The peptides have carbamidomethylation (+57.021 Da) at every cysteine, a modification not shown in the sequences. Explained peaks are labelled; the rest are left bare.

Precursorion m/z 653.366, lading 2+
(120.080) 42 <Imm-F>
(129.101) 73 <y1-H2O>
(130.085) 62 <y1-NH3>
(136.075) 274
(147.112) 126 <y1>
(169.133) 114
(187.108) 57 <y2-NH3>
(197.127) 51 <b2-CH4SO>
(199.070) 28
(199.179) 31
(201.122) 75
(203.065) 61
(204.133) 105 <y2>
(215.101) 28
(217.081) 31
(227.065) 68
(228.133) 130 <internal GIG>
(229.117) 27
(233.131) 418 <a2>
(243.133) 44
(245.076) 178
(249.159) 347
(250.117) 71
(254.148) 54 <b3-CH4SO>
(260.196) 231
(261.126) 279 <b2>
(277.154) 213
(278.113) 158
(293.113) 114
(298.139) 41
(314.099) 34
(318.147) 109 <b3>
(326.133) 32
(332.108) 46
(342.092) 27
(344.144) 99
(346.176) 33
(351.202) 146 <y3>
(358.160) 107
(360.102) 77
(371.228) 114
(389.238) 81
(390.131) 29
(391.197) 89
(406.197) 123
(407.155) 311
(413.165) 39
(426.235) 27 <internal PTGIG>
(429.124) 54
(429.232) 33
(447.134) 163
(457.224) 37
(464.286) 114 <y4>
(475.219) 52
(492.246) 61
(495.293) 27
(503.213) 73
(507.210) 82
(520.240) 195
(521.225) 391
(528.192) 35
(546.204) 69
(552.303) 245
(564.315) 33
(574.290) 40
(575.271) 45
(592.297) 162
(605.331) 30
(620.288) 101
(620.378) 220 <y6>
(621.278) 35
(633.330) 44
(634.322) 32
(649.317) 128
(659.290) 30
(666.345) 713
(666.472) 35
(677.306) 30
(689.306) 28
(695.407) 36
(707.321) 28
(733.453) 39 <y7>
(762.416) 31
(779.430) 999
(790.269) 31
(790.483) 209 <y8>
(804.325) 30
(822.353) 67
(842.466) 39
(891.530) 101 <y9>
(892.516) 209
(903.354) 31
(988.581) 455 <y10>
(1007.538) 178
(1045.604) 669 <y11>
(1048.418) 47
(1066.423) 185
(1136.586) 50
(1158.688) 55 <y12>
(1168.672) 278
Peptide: M(+15.99)LGPTGIGVLFGK
Match confidence: confident, 99%
Mods: oxidation on M1
Elemental formula: C60H100N14O16S
Calculated monoisotopic mass: 1304.7162 Da
Intensity explained: 29%
Organism: Staphylococcus aureus
Observed mass: 1304.717 Da
Likely interfering peptide: YLEDVSDEDIINYEIK [z=3] - 260.196 (y2); 277.154 (b2); 389.238 (y3); 406.197 (b3); 521.225 (b4); 552.303 (y4); 620.288 (b5); 666.345 (y5); 707.321 (b6); 779.430 (y6); 822.353 (b7); 892.516 (y7); 1007.538 (y8); 1066.423 (b9); 1136.586 (y9)

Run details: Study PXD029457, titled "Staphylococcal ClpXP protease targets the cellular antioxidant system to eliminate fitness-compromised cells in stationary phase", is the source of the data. The sample under study is from Staphylococcus aureus. Cleavage enzyme: trypsin. The measurements were made on Orbitrap Fusion Lumos.